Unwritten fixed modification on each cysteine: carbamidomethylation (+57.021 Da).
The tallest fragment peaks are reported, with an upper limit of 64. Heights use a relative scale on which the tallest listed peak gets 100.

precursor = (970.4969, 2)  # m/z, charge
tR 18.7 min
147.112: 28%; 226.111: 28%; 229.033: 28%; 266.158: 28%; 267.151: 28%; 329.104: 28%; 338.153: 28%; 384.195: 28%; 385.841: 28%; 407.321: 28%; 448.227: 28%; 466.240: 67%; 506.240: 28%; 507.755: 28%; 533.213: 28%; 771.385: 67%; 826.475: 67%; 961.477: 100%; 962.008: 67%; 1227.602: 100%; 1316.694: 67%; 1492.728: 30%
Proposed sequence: EAHKASFDIDLPNAQVGK (prob. 90%)
Modifications: none | Mass error: -0.4 ppm | Matched intensity: 58% | Cleavages seen: 6 of 17 | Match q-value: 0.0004 | Neutral mass: 1938.979 Da | Order taken from the database: E1-K4, A5-S6, D8-D10, P12-G17
Matched peaks:
147.112: 28% [y1]; 226.111: 28% [unassigned]; 229.033: 28% [unassigned]; 266.158: 28% [unassigned]; 267.151: 28% [unassigned]; 329.104: 28% [unassigned]; 338.153: 28% [unassigned]; 384.195: 28% [unassigned]; 385.841: 28% [unassigned]; 407.321: 28% [unassigned]; 448.227: 28% [b4-H2O]; 466.240: 67% [b4]; 506.240: 28% [unassigned]; 507.755: 28% [unassigned]; 533.213: 28% [unassigned]; 771.385: 67% [b7]; 826.475: 67% [y8]; 961.477: 100% [precursor-H2O²⁺]; 962.008: 67% [unassigned]; 1227.602: 100% [b11]; 1316.694: 67% [y12]; 1492.728: 30% [b14-NH3]

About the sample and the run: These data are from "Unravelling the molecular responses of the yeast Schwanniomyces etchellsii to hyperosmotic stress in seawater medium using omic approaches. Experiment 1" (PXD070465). Sample details: organism: Schwanniomyces etchellsii; strain: CECT 11406; material: yeast cells. The digest was prepared with trypsin. The mass spectrometer was TripleTOF 6600+.